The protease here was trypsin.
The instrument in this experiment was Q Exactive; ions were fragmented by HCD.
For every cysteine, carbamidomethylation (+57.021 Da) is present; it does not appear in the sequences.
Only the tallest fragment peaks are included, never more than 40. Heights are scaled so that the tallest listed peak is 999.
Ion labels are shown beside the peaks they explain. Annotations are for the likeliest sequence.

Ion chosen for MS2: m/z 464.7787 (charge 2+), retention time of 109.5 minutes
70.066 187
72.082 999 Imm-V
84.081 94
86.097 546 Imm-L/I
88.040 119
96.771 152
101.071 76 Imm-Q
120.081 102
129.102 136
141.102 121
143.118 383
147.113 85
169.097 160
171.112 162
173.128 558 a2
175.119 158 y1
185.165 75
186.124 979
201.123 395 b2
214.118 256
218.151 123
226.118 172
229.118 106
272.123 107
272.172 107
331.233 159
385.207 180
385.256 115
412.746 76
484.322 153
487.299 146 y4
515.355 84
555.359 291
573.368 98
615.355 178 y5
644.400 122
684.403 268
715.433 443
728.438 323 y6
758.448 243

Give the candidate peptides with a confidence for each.
VTLQLAQR
Probability correct: 0.85
Competing matches: none

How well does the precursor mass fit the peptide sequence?
Calculated m/z 464.7824 implies an error of -7.9 ppm.

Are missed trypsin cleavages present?
Count: 0.